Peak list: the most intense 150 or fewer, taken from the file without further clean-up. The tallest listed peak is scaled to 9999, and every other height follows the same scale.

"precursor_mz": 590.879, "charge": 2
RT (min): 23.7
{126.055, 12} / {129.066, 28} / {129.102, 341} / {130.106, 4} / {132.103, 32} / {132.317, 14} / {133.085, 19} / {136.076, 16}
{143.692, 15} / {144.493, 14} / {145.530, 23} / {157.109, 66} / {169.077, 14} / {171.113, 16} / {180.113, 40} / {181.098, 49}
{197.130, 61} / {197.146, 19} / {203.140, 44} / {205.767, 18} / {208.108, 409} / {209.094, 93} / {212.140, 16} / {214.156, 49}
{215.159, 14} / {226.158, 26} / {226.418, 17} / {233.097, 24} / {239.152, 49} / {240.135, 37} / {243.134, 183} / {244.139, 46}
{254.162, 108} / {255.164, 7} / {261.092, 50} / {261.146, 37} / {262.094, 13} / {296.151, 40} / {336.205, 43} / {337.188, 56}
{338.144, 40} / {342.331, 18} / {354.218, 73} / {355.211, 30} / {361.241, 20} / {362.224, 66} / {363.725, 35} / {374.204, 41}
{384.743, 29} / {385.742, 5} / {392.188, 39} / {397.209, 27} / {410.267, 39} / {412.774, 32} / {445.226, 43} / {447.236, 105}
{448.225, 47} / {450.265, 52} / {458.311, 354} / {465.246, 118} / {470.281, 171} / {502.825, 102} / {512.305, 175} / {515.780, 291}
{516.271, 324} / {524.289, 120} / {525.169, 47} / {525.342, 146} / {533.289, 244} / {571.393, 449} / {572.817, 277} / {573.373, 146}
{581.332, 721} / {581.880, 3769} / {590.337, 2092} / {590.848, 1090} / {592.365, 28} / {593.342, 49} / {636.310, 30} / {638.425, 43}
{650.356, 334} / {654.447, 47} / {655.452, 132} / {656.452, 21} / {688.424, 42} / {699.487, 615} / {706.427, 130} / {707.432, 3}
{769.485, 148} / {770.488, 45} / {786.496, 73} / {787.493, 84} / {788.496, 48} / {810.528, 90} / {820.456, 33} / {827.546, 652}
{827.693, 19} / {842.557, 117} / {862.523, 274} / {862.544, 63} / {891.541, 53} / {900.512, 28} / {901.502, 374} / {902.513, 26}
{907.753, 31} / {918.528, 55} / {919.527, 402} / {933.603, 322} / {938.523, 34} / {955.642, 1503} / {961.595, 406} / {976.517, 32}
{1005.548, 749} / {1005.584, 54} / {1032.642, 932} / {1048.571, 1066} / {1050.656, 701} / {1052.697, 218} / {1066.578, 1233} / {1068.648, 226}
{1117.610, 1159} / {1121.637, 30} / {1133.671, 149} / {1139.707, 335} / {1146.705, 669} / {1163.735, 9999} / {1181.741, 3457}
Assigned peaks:
132.103: y_1
203.140: y_2
208.108: b_2-H2O
209.094: b_2-NH3
336.205: b_3-H2O
337.188: b_3-NH3
354.218: b_3
458.311: y_4
465.246: b_4-NH3
571.393: y_5
581.880: precursor-H2O 2+
593.342: b_5-NH3
699.487: y_6
706.427: b_6-NH3
707.432: b_6-NH3 iso1
810.528: y_7-NH3
827.546: y_7
862.523: b_7-NH3
955.642: y_8
961.595: b_8-NH3
1032.642: b_9-NH3
1052.697: y_9
Top hit: QPKQKIRVAL [99%]
Modified residues: none; Monoisotopic mass: 1179.7452 Da; Explained intensity: 25%; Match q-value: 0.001; From protein: snRNA-activating protein complex subunit 1 (SNAPC1, Q16533); Position in protein: 92-101; Stretches of unproven order: R7-V8

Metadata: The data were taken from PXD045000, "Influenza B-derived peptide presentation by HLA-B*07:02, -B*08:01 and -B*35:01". The sample was prepared from Homo sapiens. Sample conditions: strain: C1R.B*07:02; material: B-lymphoblastoid cells; genotype: transfected with HLA-B*07:02; treatment: uninfected; extract: HLA class I peptides immunopurified with W6/32 antibody; fraction: pool 5. Digestion: none; peptides measured without protease treatment. Acquisition instrument: Q Exactive.